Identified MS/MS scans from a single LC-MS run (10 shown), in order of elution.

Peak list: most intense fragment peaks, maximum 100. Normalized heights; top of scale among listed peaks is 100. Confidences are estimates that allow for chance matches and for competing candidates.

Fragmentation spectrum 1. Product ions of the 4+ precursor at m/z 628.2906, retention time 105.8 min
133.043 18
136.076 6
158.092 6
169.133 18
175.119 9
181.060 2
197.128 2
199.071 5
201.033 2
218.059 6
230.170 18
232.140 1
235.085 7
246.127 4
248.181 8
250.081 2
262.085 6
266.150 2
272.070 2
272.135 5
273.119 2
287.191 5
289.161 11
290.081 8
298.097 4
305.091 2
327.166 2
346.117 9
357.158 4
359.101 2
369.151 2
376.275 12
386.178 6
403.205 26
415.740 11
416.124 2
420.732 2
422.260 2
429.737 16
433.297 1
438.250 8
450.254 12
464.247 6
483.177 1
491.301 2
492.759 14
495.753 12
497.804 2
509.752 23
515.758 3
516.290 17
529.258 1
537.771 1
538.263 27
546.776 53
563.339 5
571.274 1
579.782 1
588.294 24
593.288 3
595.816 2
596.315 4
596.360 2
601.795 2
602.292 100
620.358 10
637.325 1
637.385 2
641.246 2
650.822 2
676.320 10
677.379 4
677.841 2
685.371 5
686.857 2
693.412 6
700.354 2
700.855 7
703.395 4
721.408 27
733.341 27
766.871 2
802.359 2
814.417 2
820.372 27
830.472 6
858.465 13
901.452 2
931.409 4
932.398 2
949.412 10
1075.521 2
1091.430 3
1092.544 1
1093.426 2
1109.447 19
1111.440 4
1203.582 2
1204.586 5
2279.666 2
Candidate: [TMT6plex]-GYIGTHC[Carbamidomethyl]GQPVC[Carbamidomethyl]ESGC[Carbamidomethyl]LNGGR selected as M+2
Estimated confidence: very strong
Explained intensity: 71%; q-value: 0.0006
Interpreted peaks: 133.043 immonium C(cam) | 136.076 immonium Y | 158.092 y1-NH3 | 169.133 int. PV-CO | 175.119 y1 | 197.128 int. PV | 218.059 int. C[Carbamidomethyl]G | 230.170 intact tag | 232.140 y2 | 262.085 int. C[Carbamidomethyl]E-CO | 272.070 int. C[Carbamidomethyl]E-H2O | 272.135 y3-NH3 | 287.191 b1 | 289.161 y3 | 290.081 int. C[Carbamidomethyl]E | 298.097 int. HC[Carbamidomethyl] | 305.091 int. SGC[Carbamidomethyl] | 346.117 int. C[Carbamidomethyl]GQ | 357.158 int. PVC[Carbamidomethyl] | 386.178 y4-NH3 | 403.205 y4 | 420.732 b6-H2O++ | 422.260 a2 | 429.737 b6++ | 450.254 b2 | 483.177 int. HC[Carbamidomethyl]GQ | 509.752 b7++ | 516.290 y5 | 529.258 b8-H2O++ | 538.263 b8++ | 563.339 b3 | 593.288 b9-H2O++ | 602.292 b9++ | 620.358 b4 | 650.822 b10++ | 676.320 y6 | 693.412 a5 | 700.354 b11++ | 700.855 b11++ isotope | 703.395 b5-H2O | 721.408 b5 | 733.341 y7 | 802.359 y8-H2O | 820.372 y8 | 830.472 a6 | 858.465 b6 | 931.409 y9-H2O | 949.412 y9 | 1075.521 b8 | 1091.430 y10-H2O | 1109.447 y10 | 1203.582 b9 | 1204.586 b9 isotope

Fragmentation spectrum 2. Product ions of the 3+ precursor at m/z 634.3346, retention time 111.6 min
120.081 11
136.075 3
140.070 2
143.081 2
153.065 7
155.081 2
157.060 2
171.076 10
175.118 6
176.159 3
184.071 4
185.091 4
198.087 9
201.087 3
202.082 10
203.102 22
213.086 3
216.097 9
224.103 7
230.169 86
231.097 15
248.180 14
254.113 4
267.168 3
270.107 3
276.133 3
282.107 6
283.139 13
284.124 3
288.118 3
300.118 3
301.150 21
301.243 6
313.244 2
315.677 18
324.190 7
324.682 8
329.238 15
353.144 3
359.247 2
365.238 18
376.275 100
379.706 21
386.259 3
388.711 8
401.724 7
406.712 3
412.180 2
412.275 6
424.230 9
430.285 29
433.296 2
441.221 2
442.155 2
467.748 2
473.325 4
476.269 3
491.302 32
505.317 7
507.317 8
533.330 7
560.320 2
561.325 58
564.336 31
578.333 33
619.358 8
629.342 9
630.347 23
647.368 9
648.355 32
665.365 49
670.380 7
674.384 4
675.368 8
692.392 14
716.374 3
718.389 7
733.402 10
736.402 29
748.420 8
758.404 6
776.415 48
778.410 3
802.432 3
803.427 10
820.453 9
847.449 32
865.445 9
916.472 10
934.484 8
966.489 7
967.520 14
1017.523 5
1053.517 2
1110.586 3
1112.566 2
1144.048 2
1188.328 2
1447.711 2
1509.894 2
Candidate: [TMT6plex]-VTMSQASTEASSDK[TMT6plex] selected as M+1
Estimated confidence: strong
Explained intensity: 62%; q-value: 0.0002
Interpreted peaks: 198.087 int. SQ-H2O | 201.087 int. EA | 203.102 int. TE-CO | 213.086 int. TE-H2O | 216.097 int. SQ | 230.169 intact tag | 231.097 int. TE | 270.107 int. EAS-H2O | 288.118 int. EAS | 301.243 a1 | 329.238 b1 | 359.247 y1-NH3 | 376.275 y1 | 412.275 b2-H2O | 430.285 b2 | 491.302 y2 | 533.330 a3 | 560.320 y3-H2O | 561.325 b3 | 578.333 y3 | 630.347 b4-H2O | 648.355 b4 | 665.365 y4 | 718.389 y5-H2O | 736.402 y5 | 748.420 a5 | 758.404 b5-H2O | 776.415 b5 | 847.449 b6 | 865.445 y6 | 916.472 b7-H2O | 934.484 b7 | 966.489 y7 | 1017.523 b8-H2O | 1053.517 y8

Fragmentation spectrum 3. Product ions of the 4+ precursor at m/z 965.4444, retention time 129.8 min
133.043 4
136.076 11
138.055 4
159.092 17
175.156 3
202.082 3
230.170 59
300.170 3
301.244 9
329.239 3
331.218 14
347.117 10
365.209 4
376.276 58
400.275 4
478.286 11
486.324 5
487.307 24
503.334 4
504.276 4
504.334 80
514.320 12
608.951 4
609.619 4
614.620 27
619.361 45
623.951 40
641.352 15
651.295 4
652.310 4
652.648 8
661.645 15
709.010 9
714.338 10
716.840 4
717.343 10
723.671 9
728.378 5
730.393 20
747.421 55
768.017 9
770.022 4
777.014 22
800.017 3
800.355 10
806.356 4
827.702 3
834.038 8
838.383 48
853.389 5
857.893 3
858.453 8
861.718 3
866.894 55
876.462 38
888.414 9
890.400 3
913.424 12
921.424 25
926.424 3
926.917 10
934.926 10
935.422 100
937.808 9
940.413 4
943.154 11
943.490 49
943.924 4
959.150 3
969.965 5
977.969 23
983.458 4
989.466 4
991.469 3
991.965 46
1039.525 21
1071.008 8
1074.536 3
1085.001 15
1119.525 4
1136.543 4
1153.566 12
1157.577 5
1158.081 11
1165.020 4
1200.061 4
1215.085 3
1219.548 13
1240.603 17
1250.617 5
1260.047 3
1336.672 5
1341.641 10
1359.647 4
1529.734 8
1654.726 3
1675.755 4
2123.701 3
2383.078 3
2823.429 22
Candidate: [TMT6plex]-TFYSC[Carbamidomethyl]TTEGRQDGHLWC[Carbamidomethyl]STTSNYEQDQK[TMT6plex] selected as M+1
Estimated confidence: very strong
Explained intensity: 71%; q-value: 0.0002
Interpreted peaks: 133.043 immonium C(cam) | 136.076 immonium Y | 159.092 immonium W | 202.082 int. SN | 230.170 intact tag | 300.170 int. LW | 331.218 b1 | 347.117 int. WC[Carbamidomethyl] | 365.209 y4-H2O++ | 376.276 y1 | 478.286 b2 | 486.324 y2-H2O | 487.307 y2-NH3 | 504.334 y2 | 619.361 y3 | 623.951 b14+++ | 641.352 b3 | 661.645 b15+++ | 716.840 b10++ | 717.343 b10++ isotope | 723.671 b16+++ | 728.378 b4 | 730.393 y4-NH3 | 747.421 y4 | 777.014 b17+++ | 838.383 b12++ | 857.893 b13-H2O++ | 858.453 y5-H2O | 866.894 b13++ | 876.462 y5 | 888.414 b5 | 926.424 b14-H2O++ | 926.917 b14-NH3++ | 935.422 b14++ | 940.413 b22+++ | 983.458 b15-NH3++ | 989.466 b6 | 991.965 b15++ | 1039.525 y6 | 1085.001 b16++ | 1136.543 y7-NH3 | 1153.566 y7 | 1165.020 b17++ | 1219.548 b8 | 1240.603 y8 | 1341.641 y9 | 1529.734 y11 | 1675.755 b12

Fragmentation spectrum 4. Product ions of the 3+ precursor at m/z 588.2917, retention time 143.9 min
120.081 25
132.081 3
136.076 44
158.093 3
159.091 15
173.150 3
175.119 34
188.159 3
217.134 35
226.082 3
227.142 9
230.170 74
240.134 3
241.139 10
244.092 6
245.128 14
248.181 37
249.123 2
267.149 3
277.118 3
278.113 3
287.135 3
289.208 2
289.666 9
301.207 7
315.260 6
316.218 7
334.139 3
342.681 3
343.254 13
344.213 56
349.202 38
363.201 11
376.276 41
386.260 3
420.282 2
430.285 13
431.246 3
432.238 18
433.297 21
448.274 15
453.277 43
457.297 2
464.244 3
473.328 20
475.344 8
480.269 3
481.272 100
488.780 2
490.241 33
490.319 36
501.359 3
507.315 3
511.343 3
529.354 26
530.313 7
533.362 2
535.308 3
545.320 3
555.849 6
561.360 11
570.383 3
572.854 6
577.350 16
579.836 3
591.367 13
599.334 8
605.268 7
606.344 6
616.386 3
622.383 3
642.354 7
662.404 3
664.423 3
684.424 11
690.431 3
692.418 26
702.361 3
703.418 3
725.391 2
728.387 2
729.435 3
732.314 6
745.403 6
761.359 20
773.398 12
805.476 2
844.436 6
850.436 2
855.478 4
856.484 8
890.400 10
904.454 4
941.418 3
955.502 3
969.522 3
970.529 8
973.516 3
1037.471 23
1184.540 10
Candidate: [TMT6plex]-NHPFFEGVDWER selected as M+1
Estimated confidence: very strong
Explained intensity: 42%; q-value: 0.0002
Interpreted peaks: 120.081 immonium F | 158.093 y1-NH3 | 159.091 immonium W | 175.119 y1 | 230.170 intact tag | 241.139 b2++ | 287.135 y2-NH3 | 289.666 b3++ | 316.218 a1 | 334.139 int. FEG | 344.213 b1 | 363.201 b4++ | 453.277 a2 | 464.244 b2-NH3 | 481.272 b2 | 490.241 y3 | 605.268 y4 | 725.391 b4 | 761.359 y6 | 890.400 y7 | 1037.471 y8 | 1184.540 y9

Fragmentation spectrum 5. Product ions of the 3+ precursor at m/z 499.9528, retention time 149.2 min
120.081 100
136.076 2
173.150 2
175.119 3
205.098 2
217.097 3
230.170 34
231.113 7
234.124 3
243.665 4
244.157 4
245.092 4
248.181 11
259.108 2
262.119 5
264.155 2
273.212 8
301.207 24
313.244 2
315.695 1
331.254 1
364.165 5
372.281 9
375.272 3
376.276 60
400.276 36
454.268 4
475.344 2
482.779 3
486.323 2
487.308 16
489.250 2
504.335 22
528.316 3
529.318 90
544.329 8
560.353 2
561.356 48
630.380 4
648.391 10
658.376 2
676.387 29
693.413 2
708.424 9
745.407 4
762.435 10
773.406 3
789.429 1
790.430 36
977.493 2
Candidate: [TMT6plex]-AVEFNFGQK[TMT6plex]
Estimated confidence: very strong
Explained intensity: 88%; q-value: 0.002; Specificity: one end was not made by the enzyme
Interpreted peaks: 120.081 immonium F | 205.098 int. FG | 230.170 intact tag | 234.124 int. FN-CO | 244.157 y2-NH3++ | 262.119 int. FN | 273.212 a1 | 301.207 b1 | 372.281 a2 | 376.276 y1 | 400.276 b2 | 486.323 y2-H2O | 487.308 y2-NH3 | 504.335 y2 | 529.318 b3 | 544.329 y3-NH3 | 561.356 y3 | 648.391 a4 | 658.376 b4-H2O | 676.387 b4 | 708.424 y4 | 762.435 a5 | 773.406 b5-NH3 | 790.430 b5 | 977.493 b7-NH3

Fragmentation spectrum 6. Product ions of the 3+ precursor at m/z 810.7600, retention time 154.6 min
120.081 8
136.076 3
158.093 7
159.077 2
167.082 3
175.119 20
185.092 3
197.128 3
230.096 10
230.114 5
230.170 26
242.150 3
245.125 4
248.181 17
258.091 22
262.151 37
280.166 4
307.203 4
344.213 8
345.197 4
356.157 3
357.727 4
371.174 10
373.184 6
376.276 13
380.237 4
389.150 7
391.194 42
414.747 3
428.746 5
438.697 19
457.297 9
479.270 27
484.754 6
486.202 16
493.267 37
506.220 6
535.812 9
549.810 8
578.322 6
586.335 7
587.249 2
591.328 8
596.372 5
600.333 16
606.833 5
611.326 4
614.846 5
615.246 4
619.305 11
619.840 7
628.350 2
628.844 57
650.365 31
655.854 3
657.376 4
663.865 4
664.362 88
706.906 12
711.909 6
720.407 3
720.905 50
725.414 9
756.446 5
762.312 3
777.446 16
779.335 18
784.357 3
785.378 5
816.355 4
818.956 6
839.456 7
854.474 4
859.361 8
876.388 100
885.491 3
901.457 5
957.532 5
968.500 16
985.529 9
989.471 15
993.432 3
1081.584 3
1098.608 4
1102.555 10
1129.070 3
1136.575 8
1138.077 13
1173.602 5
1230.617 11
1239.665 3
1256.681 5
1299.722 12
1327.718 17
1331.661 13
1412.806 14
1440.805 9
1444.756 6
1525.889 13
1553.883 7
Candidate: [TMT6plex]-NIRENEITGALLPC[Carbamidomethyl]LDESR selected as M+1
Estimated confidence: very strong
Explained intensity: 78%; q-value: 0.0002
Interpreted peaks: 158.093 y1-NH3 | 159.077 int. TG | 175.119 y1 | 230.096 int. PC[Carbamidomethyl]-CO | 230.114 int. TGA | 230.170 intact tag | 242.150 int. GAL | 245.125 y2-NH3 | 258.091 int. PC[Carbamidomethyl] | 262.151 y2 | 307.203 b3++ | 344.213 b1 | 371.174 int. LPC[Carbamidomethyl] | 373.184 y3-H2O | 389.150 int. C[Carbamidomethyl]LD | 391.194 y3 | 428.746 b5++ | 438.697 y7++ | 457.297 b2 | 484.754 b6-NH3++ | 486.202 int. PC[Carbamidomethyl]LD | 493.267 b6++ | 506.220 y4 | 549.810 b7++ | 591.328 b8-H2O++ | 596.372 b3-NH3 | 600.333 b8++ | 615.246 int. PC[Carbamidomethyl]LDE | 619.305 y5 | 619.840 b9-H2O++ | 628.844 b9++ | 655.854 b10-NH3++ | 664.362 b10++ | 720.905 b11++ | 725.414 b4-NH3 | 762.312 y6-NH3 | 777.446 b12++ | 779.335 y6 | 839.456 b5-NH3 | 859.361 y7-NH3 | 876.388 y7 | 957.532 a6 | 968.500 b6-NH3 | 985.529 b6 | 989.471 y8 | 1081.584 b7-NH3 | 1098.608 b7 | 1102.555 y9 | 1173.602 y10 | 1230.617 y11 | 1239.665 b9-NH3 | 1256.681 b9 | 1299.722 a10 | 1327.718 b10 | 1331.661 y12 | 1412.806 a11 | 1440.805 b11 | 1444.756 y13 | 1525.889 a12 | 1553.883 b12

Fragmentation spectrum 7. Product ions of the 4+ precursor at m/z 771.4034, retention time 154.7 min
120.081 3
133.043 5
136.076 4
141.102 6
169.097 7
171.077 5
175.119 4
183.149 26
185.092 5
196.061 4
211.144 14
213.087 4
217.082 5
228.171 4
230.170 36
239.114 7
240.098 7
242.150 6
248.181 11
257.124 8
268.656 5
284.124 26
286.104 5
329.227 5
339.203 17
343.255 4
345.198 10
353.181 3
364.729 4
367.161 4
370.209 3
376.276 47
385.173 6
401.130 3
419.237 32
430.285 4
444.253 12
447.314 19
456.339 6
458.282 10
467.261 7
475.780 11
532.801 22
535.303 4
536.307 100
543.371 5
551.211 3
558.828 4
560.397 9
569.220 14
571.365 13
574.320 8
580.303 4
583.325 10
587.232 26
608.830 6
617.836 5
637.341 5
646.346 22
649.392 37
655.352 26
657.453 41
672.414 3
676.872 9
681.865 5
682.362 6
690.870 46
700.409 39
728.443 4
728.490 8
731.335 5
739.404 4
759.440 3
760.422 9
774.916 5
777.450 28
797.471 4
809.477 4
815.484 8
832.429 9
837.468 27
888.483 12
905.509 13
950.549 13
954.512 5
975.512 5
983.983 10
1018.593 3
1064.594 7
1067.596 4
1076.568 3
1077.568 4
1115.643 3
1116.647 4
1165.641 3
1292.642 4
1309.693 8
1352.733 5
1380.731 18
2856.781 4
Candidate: [TMT6plex]-DIIEHLNTSGAPADTSDPLQQIC[Carbamidomethyl]K[TMT6plex] selected as M+1
Estimated confidence: very strong
Explained intensity: 76%; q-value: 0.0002
Interpreted peaks: 133.043 immonium C(cam) | 141.102 int. AP-CO | 169.097 int. AP | 183.149 int. PL-CO | 185.092 int. DP-CO | 211.144 int. PL | 213.087 int. DP | 217.082 int. DT | 230.170 intact tag | 242.150 int. LQ | 257.124 int. QQ | 268.656 y2++ | 284.124 int. PAD | 339.203 int. PLQ | 345.198 b1 | 370.209 int. LQQ | 376.276 y1 | 385.173 int. PADT | 419.237 b5++ | 430.285 a2 | 458.282 b2 | 467.261 int. PLQQ | 475.780 b6++ | 532.801 b7++ | 536.307 y2 | 543.371 a3 | 571.365 b3 | 574.320 b8-H2O++ | 583.325 b8++ | 587.232 int. PADTSD | 617.836 b9-H2O++ | 646.346 b10-H2O++ | 649.392 y3 | 655.352 b10++ | 672.414 a4 | 681.865 b11-H2O++ | 682.362 b11-NH3++ | 690.870 b11++ | 700.409 b4 | 739.404 b12++ | 759.440 y4-H2O | 760.422 y4-NH3 | 774.916 b13++ | 777.450 y4 | 809.477 a5 | 832.429 b14++ | 837.468 b5 | 888.483 y5-NH3 | 905.509 y5 | 950.549 b6 | 983.983 b17++ | 1018.593 y6 | 1064.594 b7 | 1115.643 y7 | 1116.647 y7 isotope | 1165.641 b8 | 1309.693 b10 | 1352.733 a11 | 1380.731 b11

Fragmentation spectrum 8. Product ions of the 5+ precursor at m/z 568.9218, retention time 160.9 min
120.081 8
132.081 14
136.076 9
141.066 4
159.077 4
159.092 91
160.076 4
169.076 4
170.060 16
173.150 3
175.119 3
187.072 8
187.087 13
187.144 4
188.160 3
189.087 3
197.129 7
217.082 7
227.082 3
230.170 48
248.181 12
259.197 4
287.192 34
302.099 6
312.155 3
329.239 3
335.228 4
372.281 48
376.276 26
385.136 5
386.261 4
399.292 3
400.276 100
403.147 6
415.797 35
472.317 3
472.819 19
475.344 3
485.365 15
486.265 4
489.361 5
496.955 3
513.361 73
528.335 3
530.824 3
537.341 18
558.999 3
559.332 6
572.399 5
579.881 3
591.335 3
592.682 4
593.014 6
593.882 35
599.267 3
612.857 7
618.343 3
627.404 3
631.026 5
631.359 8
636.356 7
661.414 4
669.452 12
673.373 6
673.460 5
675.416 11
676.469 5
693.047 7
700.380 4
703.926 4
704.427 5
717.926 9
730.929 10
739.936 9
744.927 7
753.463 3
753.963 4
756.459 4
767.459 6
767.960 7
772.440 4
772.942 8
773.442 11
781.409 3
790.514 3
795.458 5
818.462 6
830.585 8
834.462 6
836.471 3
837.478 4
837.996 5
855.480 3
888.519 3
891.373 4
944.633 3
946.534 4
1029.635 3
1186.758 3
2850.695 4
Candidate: [TMT6plex]-GIIWGEDTLM[Oxidation]EYLENPK[TMT6plex]K[TMT6plex] selected as M+1
Estimated confidence: strong
Explained intensity: 63%; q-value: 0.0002
Interpreted peaks: 136.076 immonium Y | 159.077 int. GE-CO | 159.092 immonium W | 187.072 int. GE | 189.087 int. DT-CO | 217.082 int. DT | 230.170 intact tag | 259.197 a1 | 287.192 b1 | 302.099 int. GED | 372.281 a2 | 376.276 y1 | 400.276 b2 | 403.147 int. GEDT | 415.797 y3++ | 472.819 y4++ | 485.365 a3 | 513.361 b3 | 528.335 y5-H2O++ | 537.341 y5++ | 593.882 y6++ | 675.416 y7++ | 730.929 y8-H2O++ | 739.936 y8++ | 756.459 b5 | 830.585 y3 | 944.633 y4 | 1186.758 y6

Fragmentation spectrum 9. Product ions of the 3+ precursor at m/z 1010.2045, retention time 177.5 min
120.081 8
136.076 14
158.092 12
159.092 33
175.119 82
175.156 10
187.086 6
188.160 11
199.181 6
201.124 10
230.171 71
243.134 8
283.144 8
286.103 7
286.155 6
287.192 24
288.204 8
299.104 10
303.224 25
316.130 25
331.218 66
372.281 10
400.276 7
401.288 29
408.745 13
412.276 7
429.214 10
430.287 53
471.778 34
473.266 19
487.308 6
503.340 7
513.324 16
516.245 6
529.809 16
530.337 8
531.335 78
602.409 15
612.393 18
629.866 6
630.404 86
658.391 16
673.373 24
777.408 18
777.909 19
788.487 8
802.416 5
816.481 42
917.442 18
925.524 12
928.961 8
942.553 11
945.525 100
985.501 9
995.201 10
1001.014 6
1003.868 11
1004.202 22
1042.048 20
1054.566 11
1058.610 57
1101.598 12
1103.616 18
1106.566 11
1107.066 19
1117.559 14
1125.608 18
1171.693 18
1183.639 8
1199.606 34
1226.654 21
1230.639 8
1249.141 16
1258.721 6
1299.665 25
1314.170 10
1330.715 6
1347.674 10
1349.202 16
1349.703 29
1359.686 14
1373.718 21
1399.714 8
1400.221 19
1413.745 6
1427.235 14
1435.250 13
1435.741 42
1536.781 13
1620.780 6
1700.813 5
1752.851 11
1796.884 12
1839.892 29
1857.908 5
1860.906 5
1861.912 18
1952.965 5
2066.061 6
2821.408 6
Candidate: [TMT6plex]-TVTVWELISSEYFTAEQRQELLR selected as M+1
Estimated confidence: very strong
Explained intensity: 74%; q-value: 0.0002
Interpreted peaks: 120.081 immonium F | 136.076 immonium Y | 158.092 y1-NH3 | 159.092 immonium W | 175.119 y1 | 201.124 int. VT | 230.171 intact tag | 243.134 int. EL | 286.155 int. VW | 288.204 y2 | 303.224 a1 | 316.130 int. WE | 331.218 b1 | 401.288 y3 | 412.276 b2-H2O | 429.214 int. WEL | 430.287 b2 | 471.778 y7++ | 503.340 a3 | 513.324 b3-H2O | 516.245 int. TVWE | 531.335 b3 | 602.409 a4 | 612.393 b4-H2O | 630.404 b4 | 658.391 y5 | 777.408 y12++ | 777.909 y12++ isotope | 788.487 a5 | 816.481 b5 | 925.524 y7-NH3 | 928.961 y15++ | 942.553 y7 | 945.525 b6 | 985.501 y16++ | 1003.868 p-H2O+++ | 1004.202 p-NH3+++ | 1042.048 y17++ | 1054.566 y8-NH3 | 1058.610 b7 | 1106.566 y18++ | 1107.066 y18++ isotope | 1125.608 y9-NH3 | 1171.693 b8 | 1199.606 y19++ | 1226.654 y10-NH3 | 1249.141 y20++ | 1258.721 b9 | 1299.665 y21++ | 1314.170 b20++ | 1349.202 y22++ | 1349.703 y22++ isotope | 1373.718 y11-NH3 | 1536.781 y12-NH3 | 1752.851 y14-NH3 | 1839.892 y15-NH3 | 1952.965 y16-NH3 | 2066.061 y17-NH3

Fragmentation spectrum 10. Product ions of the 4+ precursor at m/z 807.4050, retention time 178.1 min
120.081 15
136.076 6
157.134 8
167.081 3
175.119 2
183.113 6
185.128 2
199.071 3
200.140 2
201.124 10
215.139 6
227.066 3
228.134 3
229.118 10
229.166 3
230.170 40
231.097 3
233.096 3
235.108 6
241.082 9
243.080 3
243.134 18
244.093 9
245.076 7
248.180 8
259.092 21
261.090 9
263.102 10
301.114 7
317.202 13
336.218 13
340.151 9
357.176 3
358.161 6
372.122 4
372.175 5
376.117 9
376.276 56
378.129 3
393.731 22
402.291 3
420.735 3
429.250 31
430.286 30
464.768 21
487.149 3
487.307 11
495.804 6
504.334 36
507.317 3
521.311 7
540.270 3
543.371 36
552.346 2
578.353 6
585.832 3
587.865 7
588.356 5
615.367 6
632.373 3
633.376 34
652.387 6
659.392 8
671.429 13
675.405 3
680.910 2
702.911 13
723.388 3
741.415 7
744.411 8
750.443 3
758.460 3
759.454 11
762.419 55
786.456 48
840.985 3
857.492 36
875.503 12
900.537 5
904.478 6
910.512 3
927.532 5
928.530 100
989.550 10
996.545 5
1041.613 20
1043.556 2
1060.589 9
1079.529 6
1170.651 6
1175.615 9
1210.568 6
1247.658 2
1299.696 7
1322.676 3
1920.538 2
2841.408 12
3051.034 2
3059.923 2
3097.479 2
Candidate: [TMT6plex]-SLLQDAAIEEVEMEDFDANIEEQK[TMT6plex] selected as M+2
Estimated confidence: very strong
Explained intensity: 77%; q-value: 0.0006
Interpreted peaks: 120.081 immonium F | 157.134 int. AI-CO | 185.128 int. AI | 200.140 int. NI-CO | 201.124 int. EV-CO | 215.139 int. IE-CO | 227.066 int. ED-H2O | 228.134 int. NI | 229.118 int. EV | 230.170 intact tag | 231.097 int. EE-CO | 233.096 int. EM-CO | 235.108 int. DF-CO | 241.082 int. EE-H2O | 243.080 int. EM-H2O | 243.134 int. IE | 244.093 int. QD | 245.076 int. ED | 259.092 int. EE | 261.090 int. EM | 263.102 int. DF | 301.114 int. DAN | 317.202 b1 | 340.151 int. EEV-H2O | 357.176 int. LQD | 358.161 int. EEV | 372.175 int. IEE | 376.117 int. MED | 376.276 y1 | 378.129 int. DFD | 402.291 a2 | 429.250 y5-H2O++ | 430.286 b2 | 487.307 y2-NH3 | 504.334 y2 | 543.371 b3 | 615.367 y3-H2O | 633.376 y3 | 671.429 b4 | 744.411 y4-H2O | 758.460 a5 | 762.419 y4 | 786.456 b5 | 857.492 b6 | 875.503 y5 | 900.537 a7 | 910.512 b7-H2O | 928.530 b7 | 989.550 y6 | 1041.613 b8 | 1043.556 y7-NH3 | 1060.589 y7 | 1170.651 b9 | 1175.615 y8 | 1299.696 b10 | 1322.676 y9

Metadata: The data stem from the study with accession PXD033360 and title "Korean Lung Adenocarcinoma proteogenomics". Organism: Homo sapiens. The enzyme used for digestion was trypsin. Spectra from Q Exactive, fragmentation method HCD.